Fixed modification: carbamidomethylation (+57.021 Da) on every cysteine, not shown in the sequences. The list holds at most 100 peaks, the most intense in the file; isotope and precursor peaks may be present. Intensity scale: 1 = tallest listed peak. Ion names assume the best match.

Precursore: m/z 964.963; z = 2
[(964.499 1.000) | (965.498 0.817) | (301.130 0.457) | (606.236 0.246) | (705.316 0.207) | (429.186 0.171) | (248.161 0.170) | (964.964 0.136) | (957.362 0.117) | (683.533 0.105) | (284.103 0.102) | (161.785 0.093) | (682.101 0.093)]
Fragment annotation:
248.161 → y2 +TK
301.130 → b2 +YH
429.186 → b3 +Q
964.964 → precursor++
Putative peptide: YHQYTGQENALYNVTK, low, 60%
Measured neutral mass: 1927.911 Da

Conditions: The material is from Bacillus atrophaeus ATCC 9372. Experimental condition: strain: ATCC 9372; material: spores; extract: SDS-PAGE single band, trypsin digest. Cleaved with trypsin. Instrument used: Q Exactive HF.